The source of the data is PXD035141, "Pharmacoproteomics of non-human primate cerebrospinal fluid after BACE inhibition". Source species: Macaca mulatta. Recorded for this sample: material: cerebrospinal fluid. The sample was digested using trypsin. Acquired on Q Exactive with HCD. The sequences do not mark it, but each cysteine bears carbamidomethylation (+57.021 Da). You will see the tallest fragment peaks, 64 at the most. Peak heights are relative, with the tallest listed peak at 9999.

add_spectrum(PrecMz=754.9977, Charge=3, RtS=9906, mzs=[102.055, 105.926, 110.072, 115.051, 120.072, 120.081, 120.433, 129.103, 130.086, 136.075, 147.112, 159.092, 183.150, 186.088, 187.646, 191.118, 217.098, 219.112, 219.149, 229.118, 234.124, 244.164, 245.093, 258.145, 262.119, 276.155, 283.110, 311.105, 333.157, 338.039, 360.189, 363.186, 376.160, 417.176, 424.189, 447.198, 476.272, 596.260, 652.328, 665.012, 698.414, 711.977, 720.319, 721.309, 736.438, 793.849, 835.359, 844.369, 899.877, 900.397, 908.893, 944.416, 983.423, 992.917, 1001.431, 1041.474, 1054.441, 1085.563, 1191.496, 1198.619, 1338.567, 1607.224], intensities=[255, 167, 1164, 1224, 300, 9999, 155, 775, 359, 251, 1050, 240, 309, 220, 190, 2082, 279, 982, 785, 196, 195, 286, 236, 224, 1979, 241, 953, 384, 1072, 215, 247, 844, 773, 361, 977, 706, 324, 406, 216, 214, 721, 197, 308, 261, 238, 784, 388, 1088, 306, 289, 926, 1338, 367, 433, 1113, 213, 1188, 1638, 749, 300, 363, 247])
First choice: (carb)-AFNAETFTFHADMCTLSEK (prob. 80%)
Matched peaks: 147.11 (y1), 276.16 (y2), 363.19 (y3), 476.27 (y4), 983.42 (y8), 1054.44 (y9), 1191.50 (y10), 596.26 (y10^2+), 1338.57 (y11), 720.32 (y12^2+), 793.85 (y13^2+), 844.37 (y14^2+), 908.89 (y15^2+), 944.42 (y16^2+), 1001.43 (y17^2+), 115.05 (b1), 262.12 (b2), 376.16 (b3), 447.20 (b4), 129.10 (y1-18), 130.09 (y1-17), 258.15 (y2-18), 835.36 (y14-18^2+), 899.88 (y15-18^2+), 900.40 (y15-17^2+), 992.92 (y17-17^2+), 234.12 (a2), 186.09 (internal NA), 333.16 (internal FNA), 102.06 (imm(E)), 110.07 (imm(H)), 120.08 (imm(F))